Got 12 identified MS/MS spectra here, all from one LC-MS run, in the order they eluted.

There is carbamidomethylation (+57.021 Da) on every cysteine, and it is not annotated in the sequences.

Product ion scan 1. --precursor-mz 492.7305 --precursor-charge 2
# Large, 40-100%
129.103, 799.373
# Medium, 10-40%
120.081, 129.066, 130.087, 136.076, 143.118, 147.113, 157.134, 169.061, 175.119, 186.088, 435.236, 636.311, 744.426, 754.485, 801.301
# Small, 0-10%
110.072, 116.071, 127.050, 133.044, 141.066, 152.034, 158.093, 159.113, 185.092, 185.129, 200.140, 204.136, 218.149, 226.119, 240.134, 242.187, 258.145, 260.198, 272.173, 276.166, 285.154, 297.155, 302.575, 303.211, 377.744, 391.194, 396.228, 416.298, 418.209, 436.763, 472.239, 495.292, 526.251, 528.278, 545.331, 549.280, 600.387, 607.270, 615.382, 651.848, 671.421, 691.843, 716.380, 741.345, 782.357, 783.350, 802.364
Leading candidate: GQYSNPYR (99%)
Modified residues: none
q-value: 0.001
Protein's organism: Tenebrio molitor
Order not fixed by the main ion series: G1-Q2, P6-Y7
Annotated peaks:
136.076  imm(Y)
158.093  a2
169.061  b2-17
175.119  y1
186.088  b2
418.209  y3-17
435.236  y3
549.280  y4
636.311  y5
799.373  y6

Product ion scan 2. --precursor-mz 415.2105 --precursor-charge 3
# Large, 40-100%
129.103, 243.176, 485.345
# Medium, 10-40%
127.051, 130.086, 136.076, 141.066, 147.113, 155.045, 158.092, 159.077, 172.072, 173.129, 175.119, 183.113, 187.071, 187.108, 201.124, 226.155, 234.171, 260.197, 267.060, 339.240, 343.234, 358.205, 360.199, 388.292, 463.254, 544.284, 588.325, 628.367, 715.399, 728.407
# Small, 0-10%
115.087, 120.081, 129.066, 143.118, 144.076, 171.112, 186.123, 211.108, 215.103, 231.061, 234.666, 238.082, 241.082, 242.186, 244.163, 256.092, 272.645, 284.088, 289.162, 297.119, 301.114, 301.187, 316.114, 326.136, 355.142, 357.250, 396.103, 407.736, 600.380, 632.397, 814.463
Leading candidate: NGEEVDDPKLK (99%)
Modified residues: none
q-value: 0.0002
Order not fixed by the main ion series: N1-G2
Annotated peaks:
129.103  y1-18
130.086  y1-17
144.076  a2
147.113  y1
155.045  b2-17
159.077  int. GE-28
172.072  b2
187.071  int. GE
187.108  int. VD-28
215.103  int. VD
226.155  int. PK
231.061  int. DD
234.666  y4-17^2
242.186  y2-18
243.176  y4^2
260.197  y2
284.088  b3-17
301.114  b3
316.114  int. GEE
339.240  int. PKL
358.205  y6^2
388.292  y3
407.736  y7^2
463.254  y8-18^2
485.345  y4
715.399  y6
814.463  y7

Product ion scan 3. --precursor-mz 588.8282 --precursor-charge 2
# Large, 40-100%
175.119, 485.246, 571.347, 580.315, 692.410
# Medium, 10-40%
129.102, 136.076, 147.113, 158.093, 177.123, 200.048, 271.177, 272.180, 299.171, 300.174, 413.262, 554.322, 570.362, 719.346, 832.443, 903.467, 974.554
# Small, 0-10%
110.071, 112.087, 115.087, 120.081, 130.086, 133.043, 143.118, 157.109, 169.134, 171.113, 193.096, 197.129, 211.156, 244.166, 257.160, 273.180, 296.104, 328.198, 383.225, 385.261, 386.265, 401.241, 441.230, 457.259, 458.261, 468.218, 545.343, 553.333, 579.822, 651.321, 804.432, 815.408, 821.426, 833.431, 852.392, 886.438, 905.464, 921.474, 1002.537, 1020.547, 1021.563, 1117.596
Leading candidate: RVNDYALAVR (99%)
Modified residues: none
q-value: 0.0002
Protein's organism: Tenebrio molitor
Order not fixed by the main ion series: N3-D4, Y5-A6, L7-A8
Annotated peaks:
112.087  imm(R-17)
136.076  imm(Y)
143.118  int. AV-28
157.109  y1-18
158.093  y1-17
171.113  int. AV
175.119  y1
257.160  y2-17
328.198  y3-17
468.218  b4-17
485.246  b4
579.822  p-18^2
580.315  p-17^2
692.410  y6
719.346  b6
815.408  b7-17
886.438  b8-17
903.467  b8
921.474  y8
1002.537  b9
1020.547  y9

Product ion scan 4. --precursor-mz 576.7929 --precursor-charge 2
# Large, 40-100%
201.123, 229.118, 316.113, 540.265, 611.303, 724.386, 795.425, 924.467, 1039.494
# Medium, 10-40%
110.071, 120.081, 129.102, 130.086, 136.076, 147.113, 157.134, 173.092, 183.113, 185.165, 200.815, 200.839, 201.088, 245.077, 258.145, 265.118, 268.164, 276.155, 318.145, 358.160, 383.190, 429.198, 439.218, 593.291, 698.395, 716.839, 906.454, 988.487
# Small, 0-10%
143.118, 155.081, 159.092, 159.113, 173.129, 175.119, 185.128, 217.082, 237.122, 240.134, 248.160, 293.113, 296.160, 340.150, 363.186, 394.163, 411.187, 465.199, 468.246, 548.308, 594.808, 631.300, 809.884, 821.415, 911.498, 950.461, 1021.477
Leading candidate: LDEAIATYEK (99%)
Modified residues: none
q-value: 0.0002
Protein's organism: Tenebrio molitor
Order not fixed by the main ion series: none
Annotated peaks:
129.102  y1-18
130.086  y1-17
136.076  imm(Y)
147.113  y1
155.081  int. AT-18
157.134  int. AI-28
173.092  int. AT
185.128  int. AI
201.088  int. EA
201.123  a2
217.082  int. DE-28
229.118  b2
237.122  int. TY-28
245.077  int. DE
258.145  y2-18
265.118  int. TY
276.155  y2
293.113  int. YE
316.113  int. DEA
340.150  b3-18
358.160  b3
394.163  int. TYE
411.187  b4-18
429.198  b4
439.218  y3
465.199  int. ATYE
540.265  y4
593.291  y5-18
611.303  y5
724.386  y6
795.425  y7
906.454  y8-18
924.467  y8
1021.477  y9-18
1039.494  y9

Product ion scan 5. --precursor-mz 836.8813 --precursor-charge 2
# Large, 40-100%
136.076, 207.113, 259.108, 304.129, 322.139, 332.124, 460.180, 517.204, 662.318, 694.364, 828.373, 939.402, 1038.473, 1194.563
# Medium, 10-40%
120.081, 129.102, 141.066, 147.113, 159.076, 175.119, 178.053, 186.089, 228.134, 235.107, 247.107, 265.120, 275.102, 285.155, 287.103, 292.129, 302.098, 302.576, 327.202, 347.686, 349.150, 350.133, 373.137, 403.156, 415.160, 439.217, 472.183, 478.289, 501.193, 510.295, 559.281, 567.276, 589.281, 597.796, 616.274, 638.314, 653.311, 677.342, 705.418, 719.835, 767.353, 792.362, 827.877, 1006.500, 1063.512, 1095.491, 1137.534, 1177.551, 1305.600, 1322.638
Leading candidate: SFDENGTIDSERFR (90%)
Modified residues: none
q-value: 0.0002
Protein's organism: Tenebrio molitor
Order not fixed by the main ion series: S1-F2, N5-D9, S10-E11, R12-F13
Annotated peaks:
120.081  imm(F)
175.119  y1
207.113  a2
235.107  b2
322.139  a3
332.124  b3-18
350.133  b3
478.289  y3
589.281  y10-17^2
597.796  y10^2
653.311  y11-18^2
662.318  y11^2
677.342  y5-17
694.364  y5
719.835  y12^2
792.362  y6-17
827.877  p-18^2
828.373  p-17^2
1006.500  y8-17
1063.512  y9-17
1177.551  y10-17

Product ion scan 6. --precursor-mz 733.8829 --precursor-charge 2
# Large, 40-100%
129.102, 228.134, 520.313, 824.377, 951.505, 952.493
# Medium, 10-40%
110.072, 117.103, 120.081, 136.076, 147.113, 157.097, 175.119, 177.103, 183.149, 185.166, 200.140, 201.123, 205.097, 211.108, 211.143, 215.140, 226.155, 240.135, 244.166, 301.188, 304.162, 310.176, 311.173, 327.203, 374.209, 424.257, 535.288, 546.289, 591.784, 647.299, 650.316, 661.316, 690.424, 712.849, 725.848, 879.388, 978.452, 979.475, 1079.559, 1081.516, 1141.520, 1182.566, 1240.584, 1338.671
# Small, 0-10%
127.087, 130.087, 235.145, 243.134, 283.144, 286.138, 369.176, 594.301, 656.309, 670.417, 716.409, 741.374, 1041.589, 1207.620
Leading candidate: KMQQPLFSAFNR (90%)
Modified residues: none
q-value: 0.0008
Protein's organism: Tenebrio molitor
Order not fixed by the main ion series: P5-L6, S8-N11
Annotated peaks:
120.081  imm(F)
175.119  y1
594.301  y5
661.316  y11-17^2
741.374  y6
951.505  y8
1079.559  y9
1207.620  y10
1338.671  y11
Probably mixed in: VQVYVNDDFGSPK/2 at m/z 734.36, with y1 147.113, b2 228.134, y2 244.166, b3 327.203, y5 535.288, y6 650.316, y8 879.388, y9 978.452, y10 1141.520, y11 1240.584

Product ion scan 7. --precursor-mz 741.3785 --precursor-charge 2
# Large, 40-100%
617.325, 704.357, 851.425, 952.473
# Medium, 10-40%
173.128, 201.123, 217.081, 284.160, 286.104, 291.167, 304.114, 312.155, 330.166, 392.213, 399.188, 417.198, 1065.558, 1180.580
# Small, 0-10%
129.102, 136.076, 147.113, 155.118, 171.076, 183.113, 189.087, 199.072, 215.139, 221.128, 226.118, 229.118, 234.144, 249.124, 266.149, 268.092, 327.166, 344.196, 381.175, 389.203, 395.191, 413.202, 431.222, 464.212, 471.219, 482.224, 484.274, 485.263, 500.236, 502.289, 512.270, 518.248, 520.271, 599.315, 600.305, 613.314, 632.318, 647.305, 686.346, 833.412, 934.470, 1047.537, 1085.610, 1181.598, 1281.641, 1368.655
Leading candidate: LSTDLTFSPQTGSK (99%)
Modified residues: none
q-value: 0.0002
Protein's organism: Tenebrio molitor
Order not fixed by the main ion series: none
Annotated peaks:
129.102  y1-18
147.113  y1
171.076  int. ST-18
173.128  a2
183.113  b2-18
189.087  int. ST
199.072  int. TD-18
201.123  b2
215.139  int. LT
217.081  int. TD
221.128  int. TF-28
226.118  int. PQ
229.118  int. DL
234.144  y2
249.124  int. TF
284.160  b3-18
286.104  int. STD-18
291.167  y3
304.114  int. STD
312.155  int. TDL-18
327.166  int. PQT
330.166  int. TDL
389.203  a4
392.213  y4
399.188  b4-18
417.198  b4
471.219  int. PQTGS
512.270  b5-18
520.271  y5
599.315  y6-18
600.305  y6-17
613.314  b6-18
617.325  y6
632.318  y12-18^2
686.346  y7-18
704.357  y7
833.412  y8-18
851.425  y8
934.470  y9-18
952.473  y9
1047.537  y10-18
1065.558  y10
1180.580  y11
1281.641  y12
1368.655  y13

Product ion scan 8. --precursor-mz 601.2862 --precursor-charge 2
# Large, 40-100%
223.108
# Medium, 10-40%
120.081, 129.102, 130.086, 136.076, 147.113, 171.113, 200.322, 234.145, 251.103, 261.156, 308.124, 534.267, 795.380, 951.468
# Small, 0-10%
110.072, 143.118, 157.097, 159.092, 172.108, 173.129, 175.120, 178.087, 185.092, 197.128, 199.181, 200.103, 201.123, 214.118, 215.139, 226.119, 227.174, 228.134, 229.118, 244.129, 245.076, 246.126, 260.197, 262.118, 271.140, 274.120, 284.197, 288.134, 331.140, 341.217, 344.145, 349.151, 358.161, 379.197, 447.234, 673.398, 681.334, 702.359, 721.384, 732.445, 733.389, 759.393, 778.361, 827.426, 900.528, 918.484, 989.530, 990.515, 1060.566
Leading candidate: SYGVNFSWNK (99%)
Modified residues: none
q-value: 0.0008
Protein's organism: Tenebrio molitor
Order not fixed by the main ion series: S1-Y2
Annotated peaks:
120.081  imm(F)
129.102  y1-18
130.086  y1-17
136.076  imm(Y)
147.113  y1
157.097  int. GV
159.092  imm(W)
214.118  int. VN
223.108  a2
244.129  y2-17
246.126  int. SW-28
251.103  b2
261.156  y2
262.118  int. NF
271.140  int. GVN
274.120  int. SW
308.124  b3
331.140  int. NFS-18
349.151  int. NFS
447.234  y3
534.267  y4
681.334  y5
795.380  y6
951.468  y8

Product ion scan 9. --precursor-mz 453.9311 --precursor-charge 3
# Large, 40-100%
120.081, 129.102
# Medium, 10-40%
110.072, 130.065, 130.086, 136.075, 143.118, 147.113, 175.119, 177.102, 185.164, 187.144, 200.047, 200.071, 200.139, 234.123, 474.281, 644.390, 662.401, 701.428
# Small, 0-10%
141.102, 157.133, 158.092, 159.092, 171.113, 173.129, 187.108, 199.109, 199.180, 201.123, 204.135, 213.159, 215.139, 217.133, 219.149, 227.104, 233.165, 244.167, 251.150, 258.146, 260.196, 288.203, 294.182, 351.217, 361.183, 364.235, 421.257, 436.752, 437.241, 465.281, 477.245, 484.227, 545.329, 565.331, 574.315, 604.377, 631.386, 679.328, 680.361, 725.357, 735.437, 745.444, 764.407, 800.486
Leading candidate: VLAGFHAVSLAFK (99%)
Modified residues: none
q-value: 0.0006
Protein's organism: Tenebrio molitor
Order not fixed by the main ion series: V1-L2, A3-F5, A7-V8, S9-A11
Annotated peaks:
110.072  imm(H)
120.081  imm(F)
129.102  y1-18
130.086  y1-17
147.113  y1
185.164  a2
213.159  b2
258.146  int. AVS
294.182  y2
436.752  y8^2
565.331  y5
574.315  y11^2
735.437  y7

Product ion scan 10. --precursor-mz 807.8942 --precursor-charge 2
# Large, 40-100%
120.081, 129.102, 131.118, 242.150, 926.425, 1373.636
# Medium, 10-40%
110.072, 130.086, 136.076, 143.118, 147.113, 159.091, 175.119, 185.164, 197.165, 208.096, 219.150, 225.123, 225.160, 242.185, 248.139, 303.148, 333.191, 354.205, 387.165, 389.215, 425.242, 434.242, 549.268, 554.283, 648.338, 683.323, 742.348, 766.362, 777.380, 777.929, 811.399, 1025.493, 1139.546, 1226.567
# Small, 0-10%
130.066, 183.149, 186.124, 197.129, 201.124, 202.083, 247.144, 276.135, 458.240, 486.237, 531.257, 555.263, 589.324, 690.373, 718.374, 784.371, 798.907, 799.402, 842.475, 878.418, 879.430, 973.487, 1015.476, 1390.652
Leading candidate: IQFSNVDYVDTWK (99%)
Modified residues: none
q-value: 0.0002
Protein's organism: Tenebrio molitor
Order not fixed by the main ion series: I1-Q2
Annotated peaks:
120.081  imm(F)
129.102  y1-18
130.086  y1-17
136.076  imm(Y)
147.113  y1
159.091  imm(W)
202.083  int. SN
225.123  b2-17
242.150  b2
248.139  int. QF-28
276.135  int. QF
333.191  y2
389.215  b3
434.242  y3
458.240  b4-18
531.257  y4-18
549.268  y4
648.338  y5
742.348  y12-18^2
811.399  y6
926.425  y7
1025.493  y8
1139.546  y9
1226.567  y10
1373.636  y11

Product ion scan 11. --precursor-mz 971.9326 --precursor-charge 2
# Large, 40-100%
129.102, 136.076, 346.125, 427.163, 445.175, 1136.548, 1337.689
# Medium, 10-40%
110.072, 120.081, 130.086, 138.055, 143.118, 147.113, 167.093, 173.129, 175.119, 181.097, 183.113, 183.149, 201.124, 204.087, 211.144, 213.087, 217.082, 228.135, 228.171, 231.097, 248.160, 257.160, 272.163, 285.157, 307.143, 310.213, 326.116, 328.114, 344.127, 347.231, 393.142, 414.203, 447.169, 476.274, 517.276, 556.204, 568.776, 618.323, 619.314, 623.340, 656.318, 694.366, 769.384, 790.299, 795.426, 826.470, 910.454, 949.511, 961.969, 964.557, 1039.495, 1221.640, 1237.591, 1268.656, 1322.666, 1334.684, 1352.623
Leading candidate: CTVTEDTPEDTAFEVTK (99%)
Modified residues: only the fixed ones
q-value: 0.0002
Order not fixed by the main ion series: C1-E5, T11-A12
Annotated peaks:
120.081  imm(F)
129.102  y1-18
130.086  y1-17
147.113  y1
248.160  y2
328.114  int. TED-18
346.125  int. TED
347.231  y3
447.169  int. TEDT
476.274  y4
568.776  y10^2
623.340  y5
795.426  y7
910.454  y8
1039.495  y9
1136.548  y10
1237.591  y11
1352.623  y12

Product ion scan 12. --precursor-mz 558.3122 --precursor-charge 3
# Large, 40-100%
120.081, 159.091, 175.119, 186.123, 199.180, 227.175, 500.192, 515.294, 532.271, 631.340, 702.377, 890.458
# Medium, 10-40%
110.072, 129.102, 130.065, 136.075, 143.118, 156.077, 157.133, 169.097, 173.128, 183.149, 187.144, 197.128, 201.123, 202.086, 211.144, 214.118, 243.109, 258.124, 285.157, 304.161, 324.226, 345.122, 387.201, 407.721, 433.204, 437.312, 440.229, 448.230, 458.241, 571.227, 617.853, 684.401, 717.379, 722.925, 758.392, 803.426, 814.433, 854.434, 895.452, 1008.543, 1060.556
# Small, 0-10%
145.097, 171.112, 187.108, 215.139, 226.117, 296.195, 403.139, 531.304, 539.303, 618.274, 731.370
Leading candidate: LLSLWAVSTAVVEER (99%)
Modified residues: none
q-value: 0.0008
Order not fixed by the main ion series: S3-W5
Annotated peaks:
159.091  imm(W)
175.119  y1
199.180  a2
227.175  b2
258.124  y4-17^2
296.195  b3-18
304.161  y2
387.201  int. SLW
433.204  y3
458.241  int. SLWA
532.271  y4
631.340  y5
684.401  b6
702.377  y6
803.426  y7
890.458  y8
1060.556  y10

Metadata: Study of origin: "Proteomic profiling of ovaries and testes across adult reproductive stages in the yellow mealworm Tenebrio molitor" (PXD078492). The sample was taken from Tenebrio molitor. The study profiles the proteomes of adult yellow mealworm gonads to follow reproductive ageing. Ovaries and testes were taken from one eclosion cohort at 1, 20 and 50 days after eclosion: newly emerged adults, peak oviposition and post-peak. The sample: material: ovary; time: 1 days post-eclosion. The proteins underwent trypsin digestion. Measured on Q Exactive HF (HCD).